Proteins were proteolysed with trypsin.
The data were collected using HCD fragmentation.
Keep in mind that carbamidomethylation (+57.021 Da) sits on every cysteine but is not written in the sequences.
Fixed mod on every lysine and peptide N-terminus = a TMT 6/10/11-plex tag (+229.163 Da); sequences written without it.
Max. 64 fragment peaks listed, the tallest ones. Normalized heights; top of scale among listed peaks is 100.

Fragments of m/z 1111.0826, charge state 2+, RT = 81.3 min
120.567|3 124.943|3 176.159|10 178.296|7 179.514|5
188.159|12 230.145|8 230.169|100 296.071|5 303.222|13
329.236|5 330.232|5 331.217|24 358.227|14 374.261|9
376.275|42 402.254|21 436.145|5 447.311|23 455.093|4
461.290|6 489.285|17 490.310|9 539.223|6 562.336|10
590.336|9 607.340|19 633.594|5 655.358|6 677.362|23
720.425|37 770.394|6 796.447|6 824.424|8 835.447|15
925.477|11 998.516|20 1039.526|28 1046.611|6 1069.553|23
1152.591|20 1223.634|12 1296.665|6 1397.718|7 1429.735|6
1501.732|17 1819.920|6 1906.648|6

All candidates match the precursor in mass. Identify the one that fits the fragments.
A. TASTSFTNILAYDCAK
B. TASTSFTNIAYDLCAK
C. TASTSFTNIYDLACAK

B, i.e. TASTSFTNIAYDLCAK.

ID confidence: 99%
Ions assigned:
m/z 230.17: cleaved tag
m/z 376.28: y1
m/z 720.43: y4
m/z 1039.53: b8
m/z 331.22: b1
m/z 677.36: b5
m/z 447.31: y2
m/z 1069.55: y7
m/z 402.25: b2
m/z 998.52: y6
m/z 1152.59: b9
m/z 607.34: y3
m/z 489.29: b3
m/z 1501.73: b12
m/z 835.45: y5
m/z 303.22: a1
m/z 1223.63: b10
m/z 925.48: b7
m/z 562.34: a4
m/z 374.26: a2
m/z 590.34: b4
m/z 824.42: b6
m/z 1397.72: y10
m/z 461.29: a3
m/z 1819.92: y14
m/z 1296.67: y9